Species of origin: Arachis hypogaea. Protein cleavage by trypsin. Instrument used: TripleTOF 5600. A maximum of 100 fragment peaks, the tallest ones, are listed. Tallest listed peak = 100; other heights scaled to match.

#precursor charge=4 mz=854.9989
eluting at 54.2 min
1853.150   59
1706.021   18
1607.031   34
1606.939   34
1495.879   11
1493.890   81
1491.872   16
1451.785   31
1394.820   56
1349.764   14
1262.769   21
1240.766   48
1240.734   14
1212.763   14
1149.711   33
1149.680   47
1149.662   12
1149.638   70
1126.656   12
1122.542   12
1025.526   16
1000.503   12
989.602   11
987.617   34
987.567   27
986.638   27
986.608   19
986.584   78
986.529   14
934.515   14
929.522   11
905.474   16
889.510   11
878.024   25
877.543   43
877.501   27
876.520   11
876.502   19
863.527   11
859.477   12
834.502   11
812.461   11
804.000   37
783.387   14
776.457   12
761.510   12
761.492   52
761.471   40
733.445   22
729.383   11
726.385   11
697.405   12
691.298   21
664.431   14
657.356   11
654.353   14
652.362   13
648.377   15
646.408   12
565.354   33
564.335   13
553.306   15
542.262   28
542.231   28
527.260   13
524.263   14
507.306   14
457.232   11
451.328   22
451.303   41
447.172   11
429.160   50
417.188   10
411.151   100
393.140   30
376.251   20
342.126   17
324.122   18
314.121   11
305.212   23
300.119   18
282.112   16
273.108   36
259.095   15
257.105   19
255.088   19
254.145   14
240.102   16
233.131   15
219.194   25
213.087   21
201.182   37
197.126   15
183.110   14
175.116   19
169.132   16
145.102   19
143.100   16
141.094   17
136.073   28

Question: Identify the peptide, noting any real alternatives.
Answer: (itraq8)-K(itraq8)FENLPGVIFVLPDSYIDPVNK(itraq8)
Certainty: 99%

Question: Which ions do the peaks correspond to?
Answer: 136.073 imm. Y; 282.112 PDS-18 internal; 300.119 PDS internal; 305.212 cleaved tag; 507.306 b3(2+); 564.335 b4(2+); 565.354 y2; 664.431 y3; 691.298 PDSYID internal; 726.385 y10(2+); 761.492 y4; 804.000 b9(2+); 859.477 y5-17; 876.502 y5; 877.543 b10(2+); 989.602 y6; 1212.763 a5; 1240.766 b5; 1394.820 b7; 1451.785 y10; 1493.890 b8; 1853.150 b11

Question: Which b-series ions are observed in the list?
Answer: b3, b4, b5, b7, b8, b9, b10 and b11.